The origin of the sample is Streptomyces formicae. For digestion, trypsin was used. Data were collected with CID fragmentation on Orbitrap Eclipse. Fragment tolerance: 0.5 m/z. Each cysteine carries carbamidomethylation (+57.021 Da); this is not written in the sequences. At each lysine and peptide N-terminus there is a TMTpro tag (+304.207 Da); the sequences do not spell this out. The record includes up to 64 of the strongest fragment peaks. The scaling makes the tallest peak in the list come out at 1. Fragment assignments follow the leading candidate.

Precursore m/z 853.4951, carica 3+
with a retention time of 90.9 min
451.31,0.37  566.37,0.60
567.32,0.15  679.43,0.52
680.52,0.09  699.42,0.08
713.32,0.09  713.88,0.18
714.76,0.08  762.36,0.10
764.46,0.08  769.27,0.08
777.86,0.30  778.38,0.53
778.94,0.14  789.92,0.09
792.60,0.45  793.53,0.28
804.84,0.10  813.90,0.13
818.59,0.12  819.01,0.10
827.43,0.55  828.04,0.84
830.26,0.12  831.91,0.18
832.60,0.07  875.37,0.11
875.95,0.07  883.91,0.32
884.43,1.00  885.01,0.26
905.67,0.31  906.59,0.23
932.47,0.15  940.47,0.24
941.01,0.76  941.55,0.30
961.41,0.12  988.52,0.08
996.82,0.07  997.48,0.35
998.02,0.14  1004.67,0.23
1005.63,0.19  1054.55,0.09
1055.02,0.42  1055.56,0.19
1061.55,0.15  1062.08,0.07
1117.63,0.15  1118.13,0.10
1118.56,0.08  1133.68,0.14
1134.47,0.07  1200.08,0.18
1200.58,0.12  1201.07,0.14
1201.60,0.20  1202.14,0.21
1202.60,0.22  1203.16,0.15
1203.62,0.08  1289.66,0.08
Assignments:
884.43	b14++
941.01	b15++
566.37	y2
827.43	b13++
778.38	b12++
679.43	y3
792.60	y4
1055.02	b17++
451.31	y1
997.48	b16++
905.67	y5
793.53	y4 isotope
1004.67	y6
906.59	y5 isotope
713.88	b11++
567.32	y2 isotope
1117.63	b8
1133.68	y7
818.59	b13-H2O++
762.36	b5
680.52	y3 isotope
Suggested sequence: SIAGELLENGHEVLLIDK [99%]
Modified residues: only the fixed ones; Formula: C102[13C]14H194N24[15N]4O35; Monoisotopic mass: 2557.4612 Da; Explained intensity: 53%; Bond coverage: 9 of 17